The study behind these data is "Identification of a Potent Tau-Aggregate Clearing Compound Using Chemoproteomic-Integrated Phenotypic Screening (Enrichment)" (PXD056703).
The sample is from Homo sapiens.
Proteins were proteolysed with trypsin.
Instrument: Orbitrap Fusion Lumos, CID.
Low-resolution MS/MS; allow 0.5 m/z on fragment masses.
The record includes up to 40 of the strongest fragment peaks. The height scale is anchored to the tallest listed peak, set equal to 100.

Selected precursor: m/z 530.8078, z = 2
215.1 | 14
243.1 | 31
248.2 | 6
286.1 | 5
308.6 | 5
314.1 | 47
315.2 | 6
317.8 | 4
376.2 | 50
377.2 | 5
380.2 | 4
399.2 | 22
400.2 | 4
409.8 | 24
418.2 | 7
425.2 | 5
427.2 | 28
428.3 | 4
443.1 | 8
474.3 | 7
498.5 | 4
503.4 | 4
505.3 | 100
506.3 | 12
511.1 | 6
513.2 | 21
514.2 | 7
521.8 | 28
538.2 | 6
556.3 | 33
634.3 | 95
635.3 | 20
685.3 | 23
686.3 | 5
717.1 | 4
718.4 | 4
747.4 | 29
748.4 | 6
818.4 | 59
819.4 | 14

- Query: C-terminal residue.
  K, lysine.

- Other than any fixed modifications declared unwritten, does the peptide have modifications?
  Yes; a TMT 6/10/11-plex tag on K7.

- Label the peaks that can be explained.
  376.2 is y(1) | 505.3 is y(2) | 634.3 is y(3) | 747.4 is y(4) | 818.4 is y(5) | 409.8 is y(5)^2+ | 474.3 is y(6)^2+ | 243.1 is b(2) | 314.1 is b(3) | 427.2 is b(4) | 556.3 is b(5) | 685.3 is b(6) | 538.2 is b(5)-18 | 215.1 is a(2) | 286.1 is a(3) | 399.2 is a(4) | 521.8 is precursor-18^2+ | 377.2 is y(1) isotope | 428.3 is b(4) isotope | 506.3 is y(2) isotope | 635.3 is y(3) isotope | 686.3 is b(6) isotope | 748.4 is y(4) isotope | 819.4 is y(5) isotope

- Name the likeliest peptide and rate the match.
  * LEALEEK[+229.1629] [99%]